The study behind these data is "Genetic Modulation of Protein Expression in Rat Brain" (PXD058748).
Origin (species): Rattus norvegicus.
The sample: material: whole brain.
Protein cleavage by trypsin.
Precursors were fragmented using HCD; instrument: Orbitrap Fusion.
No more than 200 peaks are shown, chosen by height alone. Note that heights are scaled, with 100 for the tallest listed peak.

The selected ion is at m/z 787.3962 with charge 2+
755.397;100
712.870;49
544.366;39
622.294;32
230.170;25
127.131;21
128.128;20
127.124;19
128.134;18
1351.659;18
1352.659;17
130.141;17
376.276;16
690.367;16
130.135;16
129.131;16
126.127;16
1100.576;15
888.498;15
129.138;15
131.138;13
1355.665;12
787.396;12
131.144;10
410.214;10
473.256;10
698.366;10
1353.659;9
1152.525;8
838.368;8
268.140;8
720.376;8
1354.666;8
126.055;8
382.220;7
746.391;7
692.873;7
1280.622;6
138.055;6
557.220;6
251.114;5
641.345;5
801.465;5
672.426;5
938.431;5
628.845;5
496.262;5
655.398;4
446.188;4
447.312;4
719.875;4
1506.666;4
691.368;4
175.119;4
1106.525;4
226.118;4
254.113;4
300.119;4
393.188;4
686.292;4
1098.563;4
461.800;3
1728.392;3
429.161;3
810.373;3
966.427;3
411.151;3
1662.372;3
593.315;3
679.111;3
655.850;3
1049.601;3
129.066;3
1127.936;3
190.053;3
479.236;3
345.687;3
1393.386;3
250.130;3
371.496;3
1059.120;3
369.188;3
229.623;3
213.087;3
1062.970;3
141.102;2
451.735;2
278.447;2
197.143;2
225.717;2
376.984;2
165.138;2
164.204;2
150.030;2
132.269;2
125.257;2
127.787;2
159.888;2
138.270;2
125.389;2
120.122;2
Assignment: (+42.01)-M(+15.99)QRPDSEQPAK(+229.16) (confidence 99%)
Elemental formula: C62[13C]4H109N18[15N]O23S; Calculated mass: 1572.7769 Da; Explained intensity: 58%; Backbone bonds with an ion: 9 of 10; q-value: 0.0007; Precursor neutral mass: 1572.778 Da; Residues the ladder does not order: P4-D5
Annotated peaks: 126.13 -> reporter, 127.12 -> reporter, 127.13 -> reporter, 128.13 -> reporter, 128.13 -> reporter, 129.13 -> reporter, 129.14 -> reporter, 130.14 -> reporter, 130.14 -> reporter, 131.14 -> reporter, 131.14 -> reporter, 190.05 -> b1, 230.17 -> intact tag, 254.11 -> b2-CH4SO, 376.28 -> y1, 410.21 -> b3-CH4SO, 447.31 -> y2, 544.37 -> y3, 622.29 -> b5-CH4SO, 628.85 -> y9++, 655.40 -> y4-NH3, 672.43 -> y4, 686.29 -> b5, 692.87 -> y10++, 755.40 -> precursor-CH4SO++, 787.40 -> precursor++, 801.47 -> y5, 838.37 -> b7-CH4SO, 888.50 -> y6, 966.43 -> b8-CH4SO, 1100.58 -> y8